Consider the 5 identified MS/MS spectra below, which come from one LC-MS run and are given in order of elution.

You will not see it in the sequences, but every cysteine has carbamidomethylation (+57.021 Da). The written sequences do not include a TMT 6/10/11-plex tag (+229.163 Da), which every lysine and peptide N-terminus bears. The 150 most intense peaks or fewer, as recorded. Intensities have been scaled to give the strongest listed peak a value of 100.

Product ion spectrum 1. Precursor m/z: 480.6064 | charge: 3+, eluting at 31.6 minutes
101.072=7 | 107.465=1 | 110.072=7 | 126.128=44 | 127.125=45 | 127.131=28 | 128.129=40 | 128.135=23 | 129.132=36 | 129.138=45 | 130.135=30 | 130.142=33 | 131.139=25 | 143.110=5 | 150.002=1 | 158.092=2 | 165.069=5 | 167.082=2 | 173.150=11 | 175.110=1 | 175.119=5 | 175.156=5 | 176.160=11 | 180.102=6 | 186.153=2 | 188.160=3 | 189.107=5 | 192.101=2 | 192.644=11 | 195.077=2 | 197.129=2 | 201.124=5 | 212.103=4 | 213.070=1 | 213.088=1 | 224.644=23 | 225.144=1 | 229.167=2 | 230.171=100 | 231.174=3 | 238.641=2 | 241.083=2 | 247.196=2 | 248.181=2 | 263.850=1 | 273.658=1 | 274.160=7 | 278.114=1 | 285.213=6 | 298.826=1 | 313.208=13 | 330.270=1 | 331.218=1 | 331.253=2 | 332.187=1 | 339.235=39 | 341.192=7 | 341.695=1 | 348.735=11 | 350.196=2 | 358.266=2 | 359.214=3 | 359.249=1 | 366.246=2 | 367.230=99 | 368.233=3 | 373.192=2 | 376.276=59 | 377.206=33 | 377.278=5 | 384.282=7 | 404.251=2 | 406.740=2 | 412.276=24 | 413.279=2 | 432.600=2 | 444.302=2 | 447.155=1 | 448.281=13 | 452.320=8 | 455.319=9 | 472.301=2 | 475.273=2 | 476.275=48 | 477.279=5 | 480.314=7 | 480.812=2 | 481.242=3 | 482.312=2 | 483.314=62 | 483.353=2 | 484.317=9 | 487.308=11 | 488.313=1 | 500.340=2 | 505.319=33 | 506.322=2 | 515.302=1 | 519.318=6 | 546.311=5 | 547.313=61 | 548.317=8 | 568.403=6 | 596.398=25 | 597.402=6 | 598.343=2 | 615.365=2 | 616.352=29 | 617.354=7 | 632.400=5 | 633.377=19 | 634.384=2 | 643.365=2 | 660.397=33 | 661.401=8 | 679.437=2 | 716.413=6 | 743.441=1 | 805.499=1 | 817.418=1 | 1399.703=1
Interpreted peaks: y_1 (376.276) | y_2 (505.319) | y_3 (633.377) | b_1 (377.206) | b_2 (476.275) | b_3 (547.313) | b_4 (660.397) | y_1-H2O (358.266) | y_1-NH3 (359.249) | y_2-H2O (487.308) | y_3-H2O (615.365) | y_3-NH3 (616.352) | y_4-CH4SO (716.413) | b_2-CH4SO (412.276) | b_3-CH4SO (483.314) | b_4-CH4SO (596.398) | a_2 (448.281) | a_3 (519.318) | a_4 (632.400) | imm(Q) (101.072) | intact tag (230.171) | tag reporter (126.128) | tag reporter (127.125) | tag reporter (127.131) | tag reporter (128.129) | tag reporter (128.135) | tag reporter (129.132) | tag reporter (129.138) | tag reporter (130.135) | tag reporter (130.142) | tag reporter (131.139) | intact tag+i (231.174) | y_1+i (377.278) | b_2-CH4SO+i (413.279) | b_2+i (477.279) | b_3-CH4SO+i (484.317) | y_2-H2O+i (488.313) | y_2+i (506.322) | b_3+i (548.317) | b_4-CH4SO+i (597.402) | y_3-NH3+i (617.354) | y_3+i (634.384) | b_4+i (661.401)
Candidate peptides: {"M(ox)VALM(ox)QEK": "99%"}
Calculated mass: 1438.7930 Da; Intensity explained: 70%; Cleavages seen: 7 of 7; Residues the ladder does not order: none

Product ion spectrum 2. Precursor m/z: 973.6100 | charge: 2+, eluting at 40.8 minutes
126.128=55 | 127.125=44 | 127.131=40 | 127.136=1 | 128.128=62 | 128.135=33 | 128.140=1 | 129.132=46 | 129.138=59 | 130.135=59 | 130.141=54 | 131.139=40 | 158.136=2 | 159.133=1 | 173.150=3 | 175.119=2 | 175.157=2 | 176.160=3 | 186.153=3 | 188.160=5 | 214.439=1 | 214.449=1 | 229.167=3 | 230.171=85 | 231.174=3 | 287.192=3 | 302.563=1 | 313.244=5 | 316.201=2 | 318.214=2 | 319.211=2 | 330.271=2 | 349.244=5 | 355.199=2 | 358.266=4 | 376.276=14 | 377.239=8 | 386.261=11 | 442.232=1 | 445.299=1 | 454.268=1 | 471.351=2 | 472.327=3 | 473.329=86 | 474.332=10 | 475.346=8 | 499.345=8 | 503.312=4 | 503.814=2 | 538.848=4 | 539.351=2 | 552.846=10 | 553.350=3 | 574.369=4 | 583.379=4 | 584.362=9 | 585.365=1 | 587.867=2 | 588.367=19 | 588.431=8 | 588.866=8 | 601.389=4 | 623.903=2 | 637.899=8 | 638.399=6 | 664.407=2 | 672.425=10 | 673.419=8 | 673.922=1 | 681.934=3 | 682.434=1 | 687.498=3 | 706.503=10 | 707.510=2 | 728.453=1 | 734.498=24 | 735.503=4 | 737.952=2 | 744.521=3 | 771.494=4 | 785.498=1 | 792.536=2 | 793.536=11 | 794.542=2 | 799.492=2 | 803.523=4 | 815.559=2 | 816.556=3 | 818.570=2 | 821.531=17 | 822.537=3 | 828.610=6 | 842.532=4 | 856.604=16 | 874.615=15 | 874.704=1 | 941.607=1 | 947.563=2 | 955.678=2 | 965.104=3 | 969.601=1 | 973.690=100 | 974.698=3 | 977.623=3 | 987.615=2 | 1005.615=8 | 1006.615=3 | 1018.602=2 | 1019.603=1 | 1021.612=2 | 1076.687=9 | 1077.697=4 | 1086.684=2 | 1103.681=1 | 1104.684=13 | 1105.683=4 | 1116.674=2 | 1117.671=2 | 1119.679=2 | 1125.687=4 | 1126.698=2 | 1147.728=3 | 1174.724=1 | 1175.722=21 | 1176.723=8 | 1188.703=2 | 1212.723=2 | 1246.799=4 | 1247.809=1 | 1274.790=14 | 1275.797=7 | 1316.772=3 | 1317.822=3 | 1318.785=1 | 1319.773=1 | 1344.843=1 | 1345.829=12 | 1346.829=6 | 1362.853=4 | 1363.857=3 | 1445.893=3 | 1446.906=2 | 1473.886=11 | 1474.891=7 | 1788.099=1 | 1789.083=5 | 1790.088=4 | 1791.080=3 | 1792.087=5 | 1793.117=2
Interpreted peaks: y_1 (376.276) | y_2 (473.329) | y_3 (601.389) | y_4 (672.425) | y_5 (771.494) | y_6 (842.532) | y_7 (941.607) | y_9 (1125.687) | y_10 (1212.723) | y_11^2 (785.498) | b_1 (377.239) | b_2 (734.498) | b_3 (821.531) | b_5 (1005.615) | b_6 (1104.684) | b_6^2 (552.846) | b_7 (1175.722) | b_7^2 (588.367) | b_8 (1274.790) | b_8^2 (637.899) | b_9 (1345.829) | b_9^2 (673.419) | b_10 (1473.886) | y_1-H2O (358.266) | y_3-H2O (583.379) | y_3-NH3 (584.362) | b_3-H2O (803.523) | b_6-H2O (1086.684) | b_9-H2O^2 (664.407) | a_1 (349.244) | a_2 (706.503) | a_3 (793.536) | a_5 (977.623) | a_6 (1076.687) | a_7 (1147.728) | a_8 (1246.799) | a_10 (1445.893) | precursor-NH3^2 (965.104) | int PSVA (355.199) | int KS (445.299) | int PSVAV (454.268) | intact tag (230.171) | tag reporter (126.128) | tag reporter (127.125) | tag reporter (127.131) | tag reporter (127.136) | tag reporter (128.128) | tag reporter (128.135) | tag reporter (128.140) | tag reporter (129.132) | tag reporter (129.138) | tag reporter (130.135) | tag reporter (130.141) | tag reporter (131.139) | intact tag+i (231.174) | y_2+i (474.332) | b_6^2+i (553.350) | y_3-NH3+i (585.365) | b_7^2+i (588.866) | b_8^2+i (638.399) | b_9^2+i (673.922) | a_2+i (707.510) | b_2+i (735.503) | a_3+i (794.542) | b_3+i (822.537) | b_5+i (1006.615) | a_6+i (1077.697) | b_6+i (1105.683) | y_9+i (1126.698) | b_7+i (1176.723) | a_8+i (1247.809) | b_8+i (1275.797) | b_9+i (1346.829) | a_10+i (1446.906) | b_10+i (1474.891)
Candidate peptides: {"FKSPSVAVAQPK": "99%"}
Calculated mass: 1945.1969 Da; Intensity explained: 77%; Cleavages seen: 10 of 11; From protein: Electrogenic aspartate/glutamate antiporter SLC25A12, mitochondrial (Slc25a12, Q8BH59); Residues the ladder does not order: P4-S5

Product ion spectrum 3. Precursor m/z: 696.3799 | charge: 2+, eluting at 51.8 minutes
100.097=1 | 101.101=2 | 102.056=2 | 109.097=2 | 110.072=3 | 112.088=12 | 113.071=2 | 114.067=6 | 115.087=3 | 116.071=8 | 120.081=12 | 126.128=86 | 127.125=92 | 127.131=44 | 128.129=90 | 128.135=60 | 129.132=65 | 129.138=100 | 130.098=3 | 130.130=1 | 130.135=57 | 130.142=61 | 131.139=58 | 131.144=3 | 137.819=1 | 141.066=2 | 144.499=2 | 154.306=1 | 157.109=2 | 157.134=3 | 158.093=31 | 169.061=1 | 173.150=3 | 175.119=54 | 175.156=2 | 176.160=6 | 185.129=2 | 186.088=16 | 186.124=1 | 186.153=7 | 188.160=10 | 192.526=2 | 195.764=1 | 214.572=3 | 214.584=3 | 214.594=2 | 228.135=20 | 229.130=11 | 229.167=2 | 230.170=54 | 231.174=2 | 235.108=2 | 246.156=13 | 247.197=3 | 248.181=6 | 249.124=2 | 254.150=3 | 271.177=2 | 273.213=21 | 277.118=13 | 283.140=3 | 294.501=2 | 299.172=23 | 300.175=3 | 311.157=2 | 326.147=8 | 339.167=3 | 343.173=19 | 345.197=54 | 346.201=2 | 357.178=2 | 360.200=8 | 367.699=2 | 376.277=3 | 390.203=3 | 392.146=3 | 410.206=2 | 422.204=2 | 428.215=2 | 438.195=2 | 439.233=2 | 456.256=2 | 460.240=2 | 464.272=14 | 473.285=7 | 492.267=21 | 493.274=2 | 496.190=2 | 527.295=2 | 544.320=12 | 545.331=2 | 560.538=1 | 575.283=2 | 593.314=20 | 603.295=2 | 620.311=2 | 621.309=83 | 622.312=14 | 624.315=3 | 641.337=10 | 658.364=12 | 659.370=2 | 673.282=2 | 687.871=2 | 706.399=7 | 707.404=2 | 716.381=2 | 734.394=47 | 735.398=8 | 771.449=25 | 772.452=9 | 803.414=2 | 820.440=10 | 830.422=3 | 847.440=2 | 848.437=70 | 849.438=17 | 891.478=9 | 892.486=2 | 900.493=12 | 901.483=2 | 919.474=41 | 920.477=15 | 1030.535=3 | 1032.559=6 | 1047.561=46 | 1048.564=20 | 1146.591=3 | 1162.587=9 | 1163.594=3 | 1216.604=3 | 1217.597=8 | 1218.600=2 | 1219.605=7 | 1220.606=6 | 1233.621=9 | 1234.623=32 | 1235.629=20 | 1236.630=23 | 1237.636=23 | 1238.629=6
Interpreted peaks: y_1 (175.119) | y_2 (246.156) | y_3 (360.200) | y_4 (473.285) | y_5 (544.320) | y_6 (658.364) | y_7 (771.449) | y_8 (900.493) | y_9 (1047.561) | b_1 (345.197) | b_2 (492.267) | b_3 (621.309) | b_4 (734.394) | b_5 (848.437) | b_6 (919.474) | b_7 (1032.559) | b_8 (1146.591) | y_1-H2O (157.109) | y_1-NH3 (158.093) | y_2-NH3 (229.130) | y_3-NH3 (343.173) | y_4-NH3 (456.256) | y_5-NH3 (527.295) | y_6-NH3 (641.337) | y_9-NH3 (1030.535) | b_3-H2O (603.295) | b_4-H2O (716.381) | b_5-H2O (830.422) | a_2 (464.272) | a_3 (593.314) | a_4 (706.399) | a_5 (820.440) | a_6 (891.478) | precursor-NH3^2 (687.871) | int AL-CO (157.134) | int AL (185.129) | int NA (186.088) | int LN (228.135) | int FE-CO (249.124) | int FE (277.118) | int LNA (299.172) | int ELN-H2O (339.167) | int ELN (357.178) | int FEL (390.203) | int ELNA (428.215) | imm(E) (102.056) | imm(R-NH3) (112.088) | imm(F) (120.081) | intact tag (230.170) | tag reporter (126.128) | tag reporter (127.125) | tag reporter (127.131) | tag reporter (128.129) | tag reporter (128.135) | tag reporter (129.132) | tag reporter (129.138) | tag reporter (130.130) | tag reporter (130.135) | tag reporter (130.142) | tag reporter (131.139) | tag reporter (131.144) | intact tag+i (231.174) | int LNA+i (300.175) | b_1+i (346.201) | b_2+i (493.274) | b_3+i (622.312) | y_6+i (659.370) | a_4+i (707.404) | b_4+i (735.398) | y_7+i (772.452) | b_5+i (849.438) | a_6+i (892.486) | b_6+i (920.477) | y_9+i (1048.564)
Candidate peptides: {"DFELNALNAR": "99%"}
Calculated mass: 1390.7408 Da; Intensity explained: 84%; Cleavages seen: 9 of 9; From protein: Myosin-7 (Myh7, Q91Z83); Residues the ladder does not order: none

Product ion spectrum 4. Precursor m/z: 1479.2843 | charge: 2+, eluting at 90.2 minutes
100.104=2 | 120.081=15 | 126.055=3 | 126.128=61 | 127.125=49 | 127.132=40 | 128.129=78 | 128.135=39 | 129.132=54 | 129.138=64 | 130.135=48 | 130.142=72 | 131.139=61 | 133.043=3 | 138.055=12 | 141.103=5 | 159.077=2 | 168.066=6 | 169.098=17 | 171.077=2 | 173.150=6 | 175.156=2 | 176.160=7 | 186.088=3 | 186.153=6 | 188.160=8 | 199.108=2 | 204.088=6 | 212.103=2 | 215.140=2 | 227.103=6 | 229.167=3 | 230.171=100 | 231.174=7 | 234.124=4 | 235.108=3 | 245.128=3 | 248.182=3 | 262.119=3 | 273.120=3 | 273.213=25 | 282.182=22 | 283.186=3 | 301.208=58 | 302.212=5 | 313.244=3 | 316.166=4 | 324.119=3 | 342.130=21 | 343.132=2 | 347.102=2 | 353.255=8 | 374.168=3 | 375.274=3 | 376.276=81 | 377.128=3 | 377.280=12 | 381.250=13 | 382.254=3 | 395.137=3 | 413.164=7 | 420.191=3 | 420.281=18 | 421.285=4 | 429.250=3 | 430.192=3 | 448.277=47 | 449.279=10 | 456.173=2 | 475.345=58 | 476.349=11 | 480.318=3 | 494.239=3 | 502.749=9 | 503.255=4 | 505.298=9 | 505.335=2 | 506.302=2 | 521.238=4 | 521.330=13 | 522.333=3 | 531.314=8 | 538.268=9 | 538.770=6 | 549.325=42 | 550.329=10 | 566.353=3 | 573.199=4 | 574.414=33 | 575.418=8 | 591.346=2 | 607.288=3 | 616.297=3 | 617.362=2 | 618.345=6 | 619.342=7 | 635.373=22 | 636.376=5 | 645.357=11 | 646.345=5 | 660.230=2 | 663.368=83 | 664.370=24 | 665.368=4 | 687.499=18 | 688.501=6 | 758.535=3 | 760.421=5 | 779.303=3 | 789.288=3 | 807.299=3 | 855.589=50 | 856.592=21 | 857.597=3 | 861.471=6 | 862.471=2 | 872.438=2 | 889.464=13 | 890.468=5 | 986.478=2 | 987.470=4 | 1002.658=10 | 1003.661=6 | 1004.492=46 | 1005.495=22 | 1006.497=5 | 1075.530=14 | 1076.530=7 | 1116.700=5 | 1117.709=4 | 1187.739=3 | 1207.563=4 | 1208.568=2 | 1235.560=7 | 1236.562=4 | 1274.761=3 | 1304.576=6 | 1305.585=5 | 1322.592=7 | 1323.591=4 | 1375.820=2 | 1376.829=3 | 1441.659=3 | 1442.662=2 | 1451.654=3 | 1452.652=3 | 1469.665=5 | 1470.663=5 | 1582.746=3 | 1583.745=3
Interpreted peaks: y_1 (376.276) | y_2 (475.345) | y_3 (574.414) | y_4 (687.499) | y_5 (758.535) | y_6 (855.589) | y_7 (1002.658) | y_8 (1116.700) | y_9 (1187.739) | y_10 (1274.761) | y_11 (1375.820) | b_1 (301.208) | b_2 (448.277) | b_3 (549.325) | b_4 (663.368) | b_5 (760.421) | b_6 (889.464) | b_7 (1004.492) | b_8 (1075.530) | b_9 (1235.560) | b_10 (1322.592) | b_11 (1469.665) | b_12 (1582.746) | b_3-H2O (531.314) | b_4-H2O (645.357) | b_4-NH3 (646.345) | b_6-NH3 (872.438) | b_7-H2O (986.478) | b_7-NH3 (987.470) | b_10-H2O (1304.576) | b_11-H2O (1451.654) | a_1 (273.213) | a_2 (420.281) | a_3 (521.330) | a_4 (635.373) | a_6 (861.471) | a_9 (1207.563) | a_11 (1441.659) | int PA-CO (141.103) | int SA (159.077) | int PA (169.098) | int AN (186.088) | int PE-CO (199.108) | int NP (212.103) | int IT (215.140) | int PE (227.103) | int NF-CO (234.124) | int SF (235.108) | int FP (245.128) | int NF (262.119) | int SAN (273.120) | int PAL (282.182) | int FPA (316.166) | int PED-H2O (324.119) | int PED (342.130) | int DAC (347.102) | int TSAN (374.168) | int CSF-H2O (377.128) | int PALV (381.250) | int CSF (395.137) | int SANF (420.191) | int FPAL (429.250) | int NPED (456.173) | int PALVV (480.318) | int PEDAC (573.199) | int PEDACS (660.230) | imm(F) (120.081) | imm(C(cam)) (133.043) | intact tag (230.171) | tag reporter (126.128) | tag reporter (127.125) | tag reporter (127.132) | tag reporter (128.129) | tag reporter (128.135) | tag reporter (129.132) | tag reporter (129.138) | tag reporter (130.135) | tag reporter (130.142) | tag reporter (131.139) | intact tag+i (231.174) | int PAL+i (283.186) | b_1+i (302.212) | int PED+i (343.132) | y_1+i (377.280) | int PALV+i (382.254) | a_2+i (421.285) | b_2+i (449.279) | y_2+i (476.349) | a_3+i (522.333) | b_3+i (550.329) | y_3+i (575.418) | a_4+i (636.376) | b_4+i (664.370) | b_4+2i (665.368) | y_4+i (688.501) | y_6+i (856.592) | y_6+2i (857.597) | a_6+i (862.471) | b_6+i (890.468) | y_7+i (1003.661) | b_7+i (1005.495) | b_7+2i (1006.497) | b_8+i (1076.530) | y_8+i (1117.709) | a_9+i (1208.568) | b_9+i (1236.562) | b_10-H2O+i (1305.585) | b_10+i (1323.591) | y_11+i (1376.829) | a_11+i (1442.662) | b_11-H2O+i (1452.652) | b_11+i (1470.663) | b_12+i (1583.745)
Candidate peptides: {"AFTNPEDACSFITSANFPALVVK": "99%"}
Calculated mass: 2956.5410 Da; Intensity explained: 91%; Cleavages seen: 22 of 22; From protein: Trifunctional purine biosynthetic protein adenosine-3 (Gart, Q64737); Residues the ladder does not order: none

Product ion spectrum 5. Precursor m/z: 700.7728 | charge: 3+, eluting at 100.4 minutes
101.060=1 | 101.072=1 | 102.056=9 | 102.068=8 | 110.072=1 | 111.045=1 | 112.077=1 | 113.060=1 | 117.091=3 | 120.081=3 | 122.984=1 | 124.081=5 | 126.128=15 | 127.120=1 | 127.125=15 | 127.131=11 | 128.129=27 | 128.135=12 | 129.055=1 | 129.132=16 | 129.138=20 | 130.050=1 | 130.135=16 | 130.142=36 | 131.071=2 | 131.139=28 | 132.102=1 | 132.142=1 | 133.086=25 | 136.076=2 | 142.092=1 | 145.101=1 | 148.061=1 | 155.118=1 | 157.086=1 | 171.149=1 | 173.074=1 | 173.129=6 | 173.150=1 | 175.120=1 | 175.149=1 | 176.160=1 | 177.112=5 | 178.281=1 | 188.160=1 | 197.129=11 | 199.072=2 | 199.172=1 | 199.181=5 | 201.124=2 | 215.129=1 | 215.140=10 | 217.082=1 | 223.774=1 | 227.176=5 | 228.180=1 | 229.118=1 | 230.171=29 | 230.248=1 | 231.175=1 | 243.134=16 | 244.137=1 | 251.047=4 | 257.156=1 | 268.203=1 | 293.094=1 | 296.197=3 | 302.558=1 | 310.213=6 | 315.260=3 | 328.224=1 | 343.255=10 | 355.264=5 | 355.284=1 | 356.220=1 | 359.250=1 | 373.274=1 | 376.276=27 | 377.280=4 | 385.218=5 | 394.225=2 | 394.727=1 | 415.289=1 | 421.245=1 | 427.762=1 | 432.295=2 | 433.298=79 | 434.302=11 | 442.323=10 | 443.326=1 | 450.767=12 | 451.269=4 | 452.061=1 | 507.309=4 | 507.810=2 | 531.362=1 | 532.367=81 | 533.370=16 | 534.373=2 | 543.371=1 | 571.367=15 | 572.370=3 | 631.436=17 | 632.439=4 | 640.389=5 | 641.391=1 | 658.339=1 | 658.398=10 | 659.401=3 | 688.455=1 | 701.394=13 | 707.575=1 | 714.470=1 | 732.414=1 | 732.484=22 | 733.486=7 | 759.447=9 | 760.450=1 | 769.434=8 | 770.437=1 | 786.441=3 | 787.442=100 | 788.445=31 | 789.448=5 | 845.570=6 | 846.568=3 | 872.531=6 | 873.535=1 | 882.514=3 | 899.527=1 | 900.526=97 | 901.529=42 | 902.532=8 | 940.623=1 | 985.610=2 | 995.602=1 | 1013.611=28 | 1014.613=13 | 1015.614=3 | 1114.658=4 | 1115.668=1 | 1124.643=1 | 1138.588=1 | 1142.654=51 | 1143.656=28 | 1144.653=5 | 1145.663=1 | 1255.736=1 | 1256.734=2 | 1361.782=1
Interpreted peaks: y_1 (376.276) | y_2 (433.298) | y_3 (532.367) | y_4 (631.436) | y_5 (732.484) | y_6 (845.570) | b_1 (343.255) | b_2 (442.323) | b_3 (571.367) | b_4 (658.398) | b_5 (787.442) | b_6 (900.526) | b_7 (1013.611) | b_8 (1142.654) | b_9 (1255.736) | y_1-NH3 (359.250) | y_2-H2O (415.289) | y_5-H2O (714.470) | b_4-H2O (640.389) | b_5-H2O (769.434) | b_6-H2O (882.514) | b_7-H2O (995.602) | b_8-H2O (1124.643) | a_1 (315.260) | a_3 (543.371) | a_5 (759.447) | a_6 (872.531) | a_7 (985.610) | a_8 (1114.658) | int TV-CO (173.129) | int LT-H2O (197.129) | int ES-H2O (199.072) | int LL-CO (199.181) | int TV (201.124) | int LT (215.140) | int ES (217.082) | int LL (227.176) | int VE (229.118) | int EL (243.134) | int ILT-H2O (310.213) | int ILT (328.224) | int ELL (356.220) | imm(E) (102.056) | intact tag (230.171) | tag reporter (126.128) | tag reporter (127.120) | tag reporter (127.125) | tag reporter (127.131) | tag reporter (128.129) | tag reporter (128.135) | tag reporter (129.132) | tag reporter (129.138) | tag reporter (130.135) | tag reporter (130.142) | tag reporter (131.139) | tag reporter+i (132.142) | int LL+i (228.180) | intact tag+i (231.175) | int EL+i (244.137) | y_1+i (377.280) | y_2+i (434.302) | b_2+i (443.326) | y_3+i (533.370) | y_3+2i (534.373) | b_3+i (572.370) | y_4+i (632.439) | b_4-H2O+i (641.391) | b_4+i (659.401) | y_5+i (733.486) | a_5+i (760.450) | b_5-H2O+i (770.437) | b_5+i (788.445) | b_5+2i (789.448) | y_6+i (846.568) | a_6+i (873.535) | b_6+i (901.529) | b_6+2i (902.532) | b_7+i (1014.613) | b_7+2i (1015.614) | a_8+i (1115.668) | b_8+i (1143.656) | b_8+2i (1144.653) | b_8+3i (1145.663)
Candidate peptides: {"LVESELLEILTVVGK": "99%"}
Calculated mass: 2099.2859 Da; Intensity explained: 88%; Cleavages seen: 14 of 14; From protein: Protein unc-45 homolog B (Unc45b, Q8CGY6); Residues the ladder does not order: none

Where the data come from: Material from Mus musculus was analysed. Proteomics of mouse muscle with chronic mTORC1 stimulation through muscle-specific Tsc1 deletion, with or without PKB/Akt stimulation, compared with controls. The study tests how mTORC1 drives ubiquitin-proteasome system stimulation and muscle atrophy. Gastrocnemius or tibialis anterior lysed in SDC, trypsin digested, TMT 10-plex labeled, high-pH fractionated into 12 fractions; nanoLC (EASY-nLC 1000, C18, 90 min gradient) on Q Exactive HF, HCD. Cleaved with trypsin. The data come from Q Exactive HF.